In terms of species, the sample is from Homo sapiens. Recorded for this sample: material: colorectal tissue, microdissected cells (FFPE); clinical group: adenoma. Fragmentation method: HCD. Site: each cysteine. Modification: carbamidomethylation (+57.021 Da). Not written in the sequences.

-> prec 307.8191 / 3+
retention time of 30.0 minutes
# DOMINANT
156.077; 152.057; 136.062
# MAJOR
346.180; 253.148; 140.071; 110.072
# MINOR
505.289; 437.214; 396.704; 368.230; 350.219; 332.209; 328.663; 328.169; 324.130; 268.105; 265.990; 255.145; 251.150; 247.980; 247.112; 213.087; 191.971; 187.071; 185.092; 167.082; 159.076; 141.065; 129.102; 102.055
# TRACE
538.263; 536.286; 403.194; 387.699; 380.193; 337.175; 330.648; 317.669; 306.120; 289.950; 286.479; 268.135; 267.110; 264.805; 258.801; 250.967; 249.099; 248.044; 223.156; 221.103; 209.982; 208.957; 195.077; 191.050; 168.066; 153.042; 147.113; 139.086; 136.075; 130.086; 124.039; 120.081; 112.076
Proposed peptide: ETGEHLVH
How sure: near certain
Not ruled out: none
Modifications: none | Molecular formula: C39H60N12O14 | Calculated mass: 920.4352 Da | Error: +0.3 ppm | Bonds covered: 7 of 7 | Protein: Filamin-A (FLNA, P21333) | Protein positions: 2015-2022 | Taxon: Homo sapiens | Neutral mass: 920.435 Da | Order not fixed by the main ion series: none
Assignments: {"102.055": "a1", "110.072": "Imm-H", "156.077": "y1", "213.087": "b2-H2O", "253.148": "y4²⁺", "255.145": "y2", "264.805": "y7³⁺", "306.120": "GEH-H2O internal", "317.669": "y5²⁺", "324.130": "GEH internal", "337.175": "y6-H2O²⁺", "346.180": "y6²⁺", "350.219": "y3-H2O", "368.230": "y3", "380.193": "EHL internal", "387.699": "y7-H2O²⁺", "396.704": "y7²⁺", "437.214": "GEHL internal", "505.289": "y4"}